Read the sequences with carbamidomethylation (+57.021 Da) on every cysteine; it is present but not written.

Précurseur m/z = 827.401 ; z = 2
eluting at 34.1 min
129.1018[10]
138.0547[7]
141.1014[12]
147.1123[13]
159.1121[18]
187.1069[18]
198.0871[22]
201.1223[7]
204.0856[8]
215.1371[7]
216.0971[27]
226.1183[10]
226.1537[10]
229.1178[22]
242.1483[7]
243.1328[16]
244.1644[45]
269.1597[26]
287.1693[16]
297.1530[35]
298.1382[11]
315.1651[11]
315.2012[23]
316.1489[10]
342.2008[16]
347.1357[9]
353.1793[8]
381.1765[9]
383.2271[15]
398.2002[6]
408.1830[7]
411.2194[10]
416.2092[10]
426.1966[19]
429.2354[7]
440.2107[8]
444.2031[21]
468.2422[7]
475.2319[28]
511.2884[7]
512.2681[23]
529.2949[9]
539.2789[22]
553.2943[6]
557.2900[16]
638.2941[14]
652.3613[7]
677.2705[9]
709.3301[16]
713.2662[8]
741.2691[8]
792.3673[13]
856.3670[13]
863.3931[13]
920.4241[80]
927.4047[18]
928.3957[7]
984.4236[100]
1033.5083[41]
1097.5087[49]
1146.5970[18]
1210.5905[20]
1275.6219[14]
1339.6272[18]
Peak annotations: [(147.1123, "y1 +K"), (244.1644, "y2 +P"), (315.2012, "y3 +A"), (475.2319, "y4 +C"), (638.2941, "y5 +Y"), (709.3301, "y6 +A"), (856.3670, "y7 +M(ox)"), (927.4047, "y8 +A"), (984.4236, "y9 +G"), (1097.5087, "y10 +L"), (1210.5905, "y11 +L"), (216.0971, "b3 +AGS"), (315.1651, "b4 +V"), (444.2031, "b5 +E"), (557.2900, "b6 +L"), (129.1018, "y1-H2O"), (226.1537, "y2-H2O"), (792.3673, "y7-CH4SO"), (920.4241, "y9-CH4SO"), (1033.5083, "y10-CH4SO"), (1146.5970, "y11-CH4SO"), (198.0871, "b3-H2O"), (297.1530, "b4-H2O"), (426.1966, "b5-H2O"), (539.2789, "b6-H2O"), (652.3613, "b7-H2O"), (287.1693, "a4"), (416.2092, "a5"), (529.2949, "a6"), (159.1121, "int(SV-CO)"), (187.1069, "int(SV)"), (201.1223, "int(VE-CO)"), (215.1371, "int(EL-CO)"), (229.1178, "int(VE)"), (242.1483, "int(LGA)"), (243.1328, "int(EL)"), (298.1382, "int(SVE-H2O)"), (316.1489, "int(SVE)"), (342.2008, "int(VEL)"), (347.1357, "int(GAM(ox)A)"), (429.2354, "int(SVEL)")]
Assignment: AGSVELLGAM(ox)AYCAPK
Est. probability: 99%
Chemical formula: C71H116N18O23S2 | Bonds covered: 13 of 15 | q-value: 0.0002 | Taxon: Homo sapiens | Order not shown by the fragments: A1-S3

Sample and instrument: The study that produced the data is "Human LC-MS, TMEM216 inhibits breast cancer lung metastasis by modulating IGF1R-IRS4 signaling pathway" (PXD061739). Species sampled: Homo sapiens. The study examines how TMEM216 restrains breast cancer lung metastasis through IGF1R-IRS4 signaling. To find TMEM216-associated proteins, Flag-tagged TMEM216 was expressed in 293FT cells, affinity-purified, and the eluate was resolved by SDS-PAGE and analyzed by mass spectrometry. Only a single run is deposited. The digest was prepared with trypsin. Spectra were acquired by HCD fragmentation; the instrument was Q Exactive.